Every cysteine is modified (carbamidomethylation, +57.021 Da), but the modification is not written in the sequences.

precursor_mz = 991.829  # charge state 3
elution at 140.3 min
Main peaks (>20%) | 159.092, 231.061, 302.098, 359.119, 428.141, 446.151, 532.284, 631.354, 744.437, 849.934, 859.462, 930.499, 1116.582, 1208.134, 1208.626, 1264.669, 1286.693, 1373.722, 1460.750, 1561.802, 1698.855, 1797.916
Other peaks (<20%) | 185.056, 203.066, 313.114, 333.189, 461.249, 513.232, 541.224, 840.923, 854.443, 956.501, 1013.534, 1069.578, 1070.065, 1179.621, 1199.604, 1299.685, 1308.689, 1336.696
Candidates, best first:
1) DDAGSLGGYLNLVHTSSGLWADIVAQGTR | high, 99%
Mods: none; Monoisotopic mass: 2972.4628 Da; Cleavages seen: 21 of 28; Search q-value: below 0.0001; Taxon: Escherichia coli; Measured neutral mass: 2972.465 Da; Stretches of unproven order: G8-Y9, L10-L12, G18-L19, G27-R29
Ion assignments: 159.092 (W immonium) | 203.066 (a2) | 231.061 (b2) | 302.098 (b3) | 333.189 (y3) | 359.119 (b4) | 428.141 (b5-H2O) | 446.151 (b5) | 461.249 (y4) | 532.284 (y5) | 541.224 (b6-H2O) | 631.354 (y6) | 744.437 (y7) | 840.923 (y16-H2O++) | 849.934 (y16++) | 859.462 (y8) | 930.499 (y9) | 1069.578 (y20++) | 1116.582 (y10) | 1179.621 (y22++) | 1199.604 (y23-NH3++) | 1208.134 (y23++) | 1208.626 (y23++ iso1) | 1264.669 (y24++) | 1286.693 (y12) | 1299.685 (y25-NH3++) | 1336.696 (y26++) | 1373.722 (y13) | 1460.750 (y14) | 1561.802 (y15) | 1698.855 (y16) | 1797.916 (y17)

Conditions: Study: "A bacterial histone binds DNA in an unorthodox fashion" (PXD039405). Conditions of this sample: organism: Bdellovibrio bacteriovorus; material: cells; extract: whole cell extract; method: Q Exactive, HCD, 120 min gradient. Peptides were produced with trypsin as the protease. Fragmented using HCD.